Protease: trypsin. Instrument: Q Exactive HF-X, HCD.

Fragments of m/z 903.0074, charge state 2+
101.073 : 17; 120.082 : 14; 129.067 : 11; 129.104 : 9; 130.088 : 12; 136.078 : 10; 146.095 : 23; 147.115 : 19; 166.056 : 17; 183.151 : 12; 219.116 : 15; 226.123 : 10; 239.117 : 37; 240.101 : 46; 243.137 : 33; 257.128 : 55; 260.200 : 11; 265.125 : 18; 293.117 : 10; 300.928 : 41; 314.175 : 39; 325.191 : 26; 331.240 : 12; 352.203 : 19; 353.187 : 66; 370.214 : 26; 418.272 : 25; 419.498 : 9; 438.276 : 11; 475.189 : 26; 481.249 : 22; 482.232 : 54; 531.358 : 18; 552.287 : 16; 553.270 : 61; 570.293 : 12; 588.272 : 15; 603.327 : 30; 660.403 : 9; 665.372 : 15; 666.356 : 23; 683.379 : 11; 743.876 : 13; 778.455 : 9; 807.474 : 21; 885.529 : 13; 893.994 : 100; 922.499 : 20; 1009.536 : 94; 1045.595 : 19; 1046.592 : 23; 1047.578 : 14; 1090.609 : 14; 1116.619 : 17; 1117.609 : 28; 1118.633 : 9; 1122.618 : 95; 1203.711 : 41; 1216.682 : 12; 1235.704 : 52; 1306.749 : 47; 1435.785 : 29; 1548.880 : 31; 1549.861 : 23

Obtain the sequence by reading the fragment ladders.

The neutral mass of the precursor (m/z 903.0074, 2+) is 1804.000 Da.

The y-ion series, read from the C-terminus, with a start of 19.018 (water plus a proton):
y1 147.115: +128.097 = K
y2 260.200: +113.085 = L/I
y3 331.240: +71.040 = A
y4 418.272: +87.032 = S
y5 531.358: +113.086 = L/I
y6 660.403: +129.045 = E
y7 807.474: +147.071 = F
y8 922.499: +115.025 = D
y9 1009.536: +87.037 = S
y10 1122.618: +113.082 = L/I
y11 1235.704: +113.086 = L/I
y12 1306.749: +71.045 = A
y13 1435.785: +129.036 = E
y14 1548.880: +113.095 = L/I
Gap between the last y ion and the whole peptide (MH+): 256.13 = perhaps Q + Q

With a proton (1.007) as the starting point, the b ladder from the N-terminus reads:
b2 257.128: +256.121 = perhaps Q + Q
b3 370.214: +113.086 = L/I
b5 570.293: +200.079 = a gap that could be A + E
b6 683.379: +113.086 = L/I

So far the sequence reads {256.121}LEALLSDFELSALK, with masses in place of the unread parts. Mass does not tell L from I, so L stands for either.

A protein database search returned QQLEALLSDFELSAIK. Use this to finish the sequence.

256.121: QQ, 256.117 by calculation
Its calculated mass is 1803.962 Da, and the precursor gives 1804.000.

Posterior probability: 0.90
Peaks accounted for:
101.073 a1
120.082 F immonium
129.104 y1-H2O
130.088 y1-NH3
147.115 y1
239.117 b2-H2O
240.101 b2-NH3
243.137 int. LE
257.128 b2
260.200 y2
314.175 int. LEA
331.240 y3
352.203 b3-H2O
353.187 b3-NH3
370.214 b3
418.272 y4
481.249 b4-H2O
482.232 b4-NH3
531.358 y5
552.287 b5-H2O
553.270 b5-NH3
570.293 b5
660.403 y6
665.372 b6-H2O
666.356 b6-NH3
683.379 b6
778.455 b7-H2O
807.474 y7
893.994 parent-H2O(2+)
922.499 y8
1009.536 y9
1122.618 y10
1235.704 y11
1306.749 y12
1435.785 y13
1548.880 y14